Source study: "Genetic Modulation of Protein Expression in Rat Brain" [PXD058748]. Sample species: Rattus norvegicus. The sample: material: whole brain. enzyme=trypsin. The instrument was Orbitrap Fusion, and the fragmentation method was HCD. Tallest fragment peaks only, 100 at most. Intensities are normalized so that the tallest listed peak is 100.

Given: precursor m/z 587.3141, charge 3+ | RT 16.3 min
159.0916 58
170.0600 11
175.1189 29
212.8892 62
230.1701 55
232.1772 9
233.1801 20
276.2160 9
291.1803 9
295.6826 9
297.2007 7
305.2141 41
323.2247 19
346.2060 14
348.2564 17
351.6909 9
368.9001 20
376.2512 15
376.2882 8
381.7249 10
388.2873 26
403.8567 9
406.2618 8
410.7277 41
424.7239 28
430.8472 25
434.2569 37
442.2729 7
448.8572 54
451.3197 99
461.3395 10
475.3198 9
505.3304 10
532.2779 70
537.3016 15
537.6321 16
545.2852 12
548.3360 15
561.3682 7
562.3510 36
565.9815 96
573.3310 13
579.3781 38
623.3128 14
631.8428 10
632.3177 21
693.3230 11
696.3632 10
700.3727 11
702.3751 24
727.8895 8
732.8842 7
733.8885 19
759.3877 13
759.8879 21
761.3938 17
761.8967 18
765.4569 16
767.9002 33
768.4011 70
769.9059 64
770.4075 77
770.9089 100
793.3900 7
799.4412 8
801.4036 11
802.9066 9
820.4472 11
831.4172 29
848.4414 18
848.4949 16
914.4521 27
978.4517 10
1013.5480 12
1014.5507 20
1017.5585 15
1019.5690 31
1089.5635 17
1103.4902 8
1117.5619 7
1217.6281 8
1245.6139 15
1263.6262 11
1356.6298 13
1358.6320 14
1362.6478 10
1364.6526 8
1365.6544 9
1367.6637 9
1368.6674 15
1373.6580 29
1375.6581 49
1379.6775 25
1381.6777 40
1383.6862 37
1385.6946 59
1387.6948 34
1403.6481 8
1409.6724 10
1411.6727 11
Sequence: [TMTpro]-EREEM[Oxidation]WQK[TMTpro]
Assignment confidence: 0.99
Runners-up: nothing close
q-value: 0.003
Protein: Serine/threonine-protein phosphatase 2A 56 kDa regulatory subunit (Ppp2r5d, A0A8I6A6K6)
Residues: 570-577
Residues whose order the peaks leave open: none
Ion assignments: y1 (451.32) | prec-CH4SO^3 (565.98) | immonium W (159.09) | tag ion (305.21) | y2 (579.38) | b1 (434.26) | y2-NH3 (562.35) | b4-NH3 (831.42) | b4^2 (424.72) | b3-NH3 (702.38) | b4 (848.44) | y4-CH4SO (848.49) | y3 (765.46) | b7-CH4SO (1245.61) | b2-NH3 (573.33) | a4 (820.45) | b5-NH3 (978.45) | b3-NH3^2 (351.69) | b2^2 (295.68) | a1 (406.26) | y2-H2O (561.37) | b6-CH4SO (1117.56)